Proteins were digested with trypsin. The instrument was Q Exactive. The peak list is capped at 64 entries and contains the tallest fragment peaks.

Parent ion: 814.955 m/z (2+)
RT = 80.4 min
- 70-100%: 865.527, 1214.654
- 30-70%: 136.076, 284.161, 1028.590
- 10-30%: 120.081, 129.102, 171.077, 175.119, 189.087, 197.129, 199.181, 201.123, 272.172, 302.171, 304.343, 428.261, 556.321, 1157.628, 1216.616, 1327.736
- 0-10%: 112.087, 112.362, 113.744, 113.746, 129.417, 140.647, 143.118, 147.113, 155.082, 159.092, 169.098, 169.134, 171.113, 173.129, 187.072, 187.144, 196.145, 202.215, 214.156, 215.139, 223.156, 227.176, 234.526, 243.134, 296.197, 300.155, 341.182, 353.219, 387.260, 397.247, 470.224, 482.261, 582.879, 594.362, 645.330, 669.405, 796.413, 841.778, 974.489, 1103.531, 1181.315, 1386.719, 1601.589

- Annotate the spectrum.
  175.119	y_1+
272.172	y_2+
428.261	y_4+
556.321	y_5+
669.405	y_6+
865.527	y_8+
1028.590	y_9+
1157.628	y_10+
1214.654	y_11+
1327.736	y_12+
189.087	b_2+
302.171	b_3+
171.077	b_2-H2O+
284.161	b_3-H2O+
397.247	b_4-H2O+
143.118	LG-CO internal
169.134	PV-CO internal
171.113	LG internal
173.129	SL-CO internal
187.072	GQ(+0.98) internal
197.129	PV internal
199.181	LL-CO internal
201.123	SL internal
227.176	LL internal
300.155	LGQ(+0.98) internal
594.362	PVIQGV internal
112.087	imm. R-NH3
136.076	imm. Y

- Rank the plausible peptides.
  TSLLGQ(+0.98)YPVIQGVPR, probability 99%

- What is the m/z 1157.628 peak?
  The ion y_10+ accounts for m/z 1157.628: the last 10 residues (QYPVIQGVPR), charge 1+.